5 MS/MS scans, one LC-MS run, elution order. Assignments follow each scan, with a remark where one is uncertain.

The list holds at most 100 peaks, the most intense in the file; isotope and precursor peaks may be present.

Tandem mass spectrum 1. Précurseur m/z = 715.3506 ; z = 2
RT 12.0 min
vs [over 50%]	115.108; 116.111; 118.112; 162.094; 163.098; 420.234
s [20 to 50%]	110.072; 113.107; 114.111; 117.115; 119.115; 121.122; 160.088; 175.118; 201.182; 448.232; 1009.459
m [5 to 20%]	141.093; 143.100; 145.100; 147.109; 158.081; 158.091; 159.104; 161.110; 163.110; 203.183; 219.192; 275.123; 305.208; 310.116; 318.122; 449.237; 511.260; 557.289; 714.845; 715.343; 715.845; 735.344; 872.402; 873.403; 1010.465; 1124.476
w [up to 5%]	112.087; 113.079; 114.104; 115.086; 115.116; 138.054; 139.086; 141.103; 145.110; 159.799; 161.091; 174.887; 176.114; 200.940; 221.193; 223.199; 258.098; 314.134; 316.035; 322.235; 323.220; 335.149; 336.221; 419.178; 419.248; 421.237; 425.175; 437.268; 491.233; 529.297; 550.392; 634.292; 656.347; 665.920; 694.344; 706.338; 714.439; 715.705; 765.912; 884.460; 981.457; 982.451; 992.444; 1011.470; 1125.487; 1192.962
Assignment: [+304.2054]-DHHTADLC[+57.0215]R picked at isotope +1 99%
PTMs: an iTRAQ 8-plex tag on the N-terminus and carbamidomethylation on C8 | Backbone bonds with an ion: 7 of 8 | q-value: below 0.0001 | Protein: Protein-glutamine gamma-glutamyltransferase 2 (TGM2, P21980) | Precursor neutral mass: 1428.687 Da (M+1 peak)
Assignments: 110.072 (imm. H) | 112.087 (imm. R-17) | 113.107 (reporter ion) | 114.104 (reporter ion) | 114.111 (reporter ion) | 115.108 (reporter ion) | 115.116 (reporter ion) | 116.111 (reporter ion) | 117.115 (reporter ion) | 118.112 (reporter ion) | 119.115 (reporter ion) | 121.122 (reporter ion) | 158.091 (y1-17) | 175.118 (y1) | 305.208 (cleaved tag) | 318.122 (y2-17) | 335.149 (y2) | 420.234 (b1) | 421.237 (b1 iso1) | 425.175 (int HTAD) | 448.232 (y3) | 449.237 (y3 iso1) | 491.233 (b6(2+)) | 529.297 (a2) | 557.289 (b2) | 634.292 (y5) | 694.344 (b3) | 706.338 (prec-17(2+)) | 714.845 (prec(2+)) | 715.343 (prec(2+) iso1) | 715.845 (prec(2+) iso2) | 735.344 (y6) | 872.402 (y7) | 873.403 (y7 iso1) | 981.457 (b6) | 992.444 (y8-17) | 1009.459 (y8) | 1010.465 (y8 iso1) | 1011.470 (y8 iso2)

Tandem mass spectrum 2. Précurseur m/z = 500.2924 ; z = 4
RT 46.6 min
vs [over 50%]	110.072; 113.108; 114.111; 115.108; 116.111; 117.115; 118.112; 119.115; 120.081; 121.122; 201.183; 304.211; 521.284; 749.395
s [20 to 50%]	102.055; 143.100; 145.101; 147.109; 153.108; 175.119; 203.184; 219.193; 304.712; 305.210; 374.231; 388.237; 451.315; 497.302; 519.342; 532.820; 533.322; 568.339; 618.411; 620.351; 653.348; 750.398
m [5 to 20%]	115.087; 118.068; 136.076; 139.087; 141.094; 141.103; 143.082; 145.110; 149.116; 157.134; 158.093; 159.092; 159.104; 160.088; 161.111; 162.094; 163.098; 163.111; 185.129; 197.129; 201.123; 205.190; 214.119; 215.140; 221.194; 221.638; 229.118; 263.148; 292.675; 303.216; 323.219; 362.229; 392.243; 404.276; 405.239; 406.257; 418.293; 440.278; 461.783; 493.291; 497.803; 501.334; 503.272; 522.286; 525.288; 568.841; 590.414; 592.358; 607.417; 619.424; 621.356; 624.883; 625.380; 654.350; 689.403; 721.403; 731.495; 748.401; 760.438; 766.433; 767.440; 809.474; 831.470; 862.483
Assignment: [+304.2054]-SEVELAAALSDK[+304.2054]R picked at isotope +1 99%
PTMs: an iTRAQ 8-plex tag on the N-terminus and an iTRAQ 8-plex tag on K12 | Backbone bonds with an ion: 11 of 12 | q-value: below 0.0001 | Protein: Lamin-B2 (LMNB2, Q03252) | Precursor neutral mass: 1997.140 Da (M+1 peak)
Assignments: 102.055 (imm. E) | 113.108 (reporter ion) | 114.111 (reporter ion) | 115.108 (reporter ion) | 116.111 (reporter ion) | 117.115 (reporter ion) | 118.112 (reporter ion) | 119.115 (reporter ion) | 121.122 (reporter ion) | 158.093 (y1-17) | 175.119 (y1) | 214.119 (int AAA) | 304.211 (y2(2+)) | 304.712 (y2(2+) iso1) | 305.210 (cleaved tag) | 392.243 (b1) | 405.239 (y4(2+)) | 461.783 (y5(2+)) | 493.291 (a2) | 497.302 (y6(2+)) | 497.803 (y6(2+) iso1) | 503.272 (b2-18) | 521.284 (b2) | 522.286 (b2 iso1) | 532.820 (y7(2+)) | 533.322 (y7(2+) iso1) | 568.339 (y8(2+)) | 568.841 (y8(2+) iso1) | 592.358 (a3) | 607.417 (y2) | 620.351 (b3) | 621.356 (b3 iso1) | 624.883 (y9(2+)) | 625.380 (y9(2+) iso1) | 689.403 (y10(2+)) | 721.403 (a4) | 749.395 (b4) | 750.398 (b4 iso1) | 809.474 (y4) | 862.483 (b5)

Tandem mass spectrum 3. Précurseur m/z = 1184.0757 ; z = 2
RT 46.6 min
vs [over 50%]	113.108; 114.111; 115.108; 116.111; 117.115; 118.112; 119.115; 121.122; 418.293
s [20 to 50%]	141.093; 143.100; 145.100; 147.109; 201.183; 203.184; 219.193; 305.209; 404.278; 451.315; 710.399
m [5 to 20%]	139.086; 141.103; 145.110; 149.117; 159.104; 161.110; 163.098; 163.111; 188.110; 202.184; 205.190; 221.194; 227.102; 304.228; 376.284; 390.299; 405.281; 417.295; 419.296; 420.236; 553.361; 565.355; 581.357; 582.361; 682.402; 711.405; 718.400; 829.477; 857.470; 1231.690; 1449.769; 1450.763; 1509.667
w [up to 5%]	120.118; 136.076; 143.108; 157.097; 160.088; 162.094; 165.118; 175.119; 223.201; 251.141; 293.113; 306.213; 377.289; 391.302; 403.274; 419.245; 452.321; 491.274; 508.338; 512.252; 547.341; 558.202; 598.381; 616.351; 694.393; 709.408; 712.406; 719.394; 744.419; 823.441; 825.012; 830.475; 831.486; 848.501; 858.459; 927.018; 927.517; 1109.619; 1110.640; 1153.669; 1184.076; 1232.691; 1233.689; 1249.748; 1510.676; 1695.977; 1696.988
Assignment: [+304.2054]-IYEFPETDDEEENK[+304.2054] picked at isotope +1 99%
PTMs: an iTRAQ 8-plex tag on the N-terminus and an iTRAQ 8-plex tag on K14 | Backbone bonds with an ion: 8 of 13 | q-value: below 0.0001 | Protein: Septin-7 (SEPTIN7, Q16181) | Precursor neutral mass: 2366.137 Da (M+1 peak)
Assignments: 113.108 (reporter ion) | 114.111 (reporter ion) | 115.108 (reporter ion) | 116.111 (reporter ion) | 117.115 (reporter ion) | 118.112 (reporter ion) | 119.115 (reporter ion) | 120.118 (reporter ion) | 121.122 (reporter ion) | 136.076 (imm. Y) | 305.209 (cleaved tag) | 306.213 (cleaved tag iso1) | 390.299 (a1) | 391.302 (a1 iso1) | 418.293 (b1) | 419.296 (b1 iso1) | 451.315 (y1) | 452.321 (y1 iso1) | 553.361 (a2) | 558.202 (int PETDD) | 565.355 (y2) | 581.357 (b2) | 582.361 (b2 iso1) | 682.402 (a3) | 694.393 (y3) | 710.399 (b3) | 711.405 (b3 iso1) | 712.406 (b3 iso2) | 823.441 (y4) | 857.470 (b4) | 1509.667 (y10) | 1510.676 (y10 iso1)

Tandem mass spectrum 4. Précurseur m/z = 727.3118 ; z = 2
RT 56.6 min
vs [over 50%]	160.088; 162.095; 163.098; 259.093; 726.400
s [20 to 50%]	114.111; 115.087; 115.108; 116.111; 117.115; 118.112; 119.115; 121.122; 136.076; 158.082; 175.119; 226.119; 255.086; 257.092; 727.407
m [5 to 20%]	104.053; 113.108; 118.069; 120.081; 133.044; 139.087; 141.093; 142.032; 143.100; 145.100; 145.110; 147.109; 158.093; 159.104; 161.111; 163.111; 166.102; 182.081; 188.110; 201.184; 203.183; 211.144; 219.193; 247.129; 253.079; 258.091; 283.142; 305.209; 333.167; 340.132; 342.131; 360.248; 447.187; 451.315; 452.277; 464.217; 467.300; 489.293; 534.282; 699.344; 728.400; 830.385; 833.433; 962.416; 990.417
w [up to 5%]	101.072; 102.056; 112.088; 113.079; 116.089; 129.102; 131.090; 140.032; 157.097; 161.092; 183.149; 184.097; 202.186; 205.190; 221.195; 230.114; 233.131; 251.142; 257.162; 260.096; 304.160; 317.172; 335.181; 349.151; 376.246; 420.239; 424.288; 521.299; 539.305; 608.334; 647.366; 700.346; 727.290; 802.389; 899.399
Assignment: [+304.2054]-FSC[+57.0215]MC[+57.0215]PQGY 75%; or none of these 25%
Precursor neutral mass: 1452.609 Da
Assignments: 101.072 (imm. Q) | 104.053 (imm. M) | 113.108 (reporter ion) | 114.111 (reporter ion) | 115.108 (reporter ion) | 116.111 (reporter ion) | 117.115 (reporter ion) | 118.112 (reporter ion) | 119.115 (reporter ion) | 121.122 (reporter ion) | 133.044 (imm. C(cam)) | 136.076 (imm. Y) | 182.081 (y1) | 349.151 (y3-18) | 424.288 (a1) | 447.187 (y4-17) | 452.277 (b1) | 464.217 (y4) | 521.299 (b2-18) | 699.344 (b3) | 700.346 (b3 iso1) | 802.389 (a4) | 830.385 (b4) | 962.416 (a5) | 990.417 (b5)

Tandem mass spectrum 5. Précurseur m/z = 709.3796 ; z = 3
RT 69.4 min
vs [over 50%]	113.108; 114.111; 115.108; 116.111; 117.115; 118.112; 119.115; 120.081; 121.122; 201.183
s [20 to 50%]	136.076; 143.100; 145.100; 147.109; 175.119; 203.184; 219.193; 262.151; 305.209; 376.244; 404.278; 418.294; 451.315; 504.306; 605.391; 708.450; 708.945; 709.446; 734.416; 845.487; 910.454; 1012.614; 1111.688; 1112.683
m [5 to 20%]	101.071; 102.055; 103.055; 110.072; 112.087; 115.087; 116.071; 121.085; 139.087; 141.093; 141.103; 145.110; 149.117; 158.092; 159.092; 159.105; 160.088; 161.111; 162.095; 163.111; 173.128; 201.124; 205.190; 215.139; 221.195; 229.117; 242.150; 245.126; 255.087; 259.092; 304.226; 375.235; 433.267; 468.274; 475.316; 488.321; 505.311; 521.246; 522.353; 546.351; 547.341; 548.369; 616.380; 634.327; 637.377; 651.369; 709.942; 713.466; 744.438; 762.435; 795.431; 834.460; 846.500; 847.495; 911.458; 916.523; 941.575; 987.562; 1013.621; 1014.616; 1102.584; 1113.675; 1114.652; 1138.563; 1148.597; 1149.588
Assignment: [+304.2054]-Q[+0.9840]SLELTSDLSILQMSR 65%; or none of these 35%
Precursor neutral mass: 2125.117 Da
Assignments: 101.071 (imm. Q) | 102.055 (imm. E) | 112.087 (imm. R-17) | 113.108 (reporter ion) | 114.111 (reporter ion) | 115.108 (reporter ion) | 116.111 (reporter ion) | 117.115 (reporter ion) | 118.112 (reporter ion) | 119.115 (reporter ion) | 121.122 (reporter ion) | 158.092 (y1-17) | 175.119 (y1) | 245.126 (y2-17) | 262.151 (y2) | 521.246 (y4) | 634.327 (y5) | 834.460 (y7)

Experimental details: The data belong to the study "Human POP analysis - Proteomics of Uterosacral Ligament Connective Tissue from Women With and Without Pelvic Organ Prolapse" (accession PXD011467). The sample analysed here came from Homo sapiens. Sample details: material: uterosacral ligament connective tissue. Protein digestion was performed with trypsin. Mass spectrometer: Q Exactive.